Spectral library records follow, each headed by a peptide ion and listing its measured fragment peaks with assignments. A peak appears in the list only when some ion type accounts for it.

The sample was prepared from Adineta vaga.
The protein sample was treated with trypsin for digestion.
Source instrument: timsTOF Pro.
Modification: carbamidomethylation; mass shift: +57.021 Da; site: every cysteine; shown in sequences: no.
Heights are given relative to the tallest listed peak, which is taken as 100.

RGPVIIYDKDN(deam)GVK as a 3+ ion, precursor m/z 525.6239
picco 1034.51 int. 11 "y9-18"
picco 939.44 int. 61 "y8"
picco 921.44 int. 8 "y8-18"
picco 914.51 int. 19 "b8"
picco 799.48 int. 11 "b7"
picco 776.38 int. 29 "y7"
picco 661.35 int. 23 "y6"
picco 636.42 int. 76 "b6"
picco 608.43 int. 52 "a6"
picco 570.32 int. 7 "b10-18^2"
picco 533.26 int. 33 "y5"
picco 523.34 int. 100 "b5"
picco 522.22 int. 8 "internal-YDKD"
picco 515.24 int. 8 "y5-18"
picco 495.34 int. 55 "a5"
picco 474.19 int. 9 "internal-DKDN(deam)"
picco 470.23 int. 12 "y8^2"
picco 418.23 int. 16 "y4"
picco 410.25 int. 80 "b4"
picco 382.26 int. 25 "a4"
Chance of being right: 95%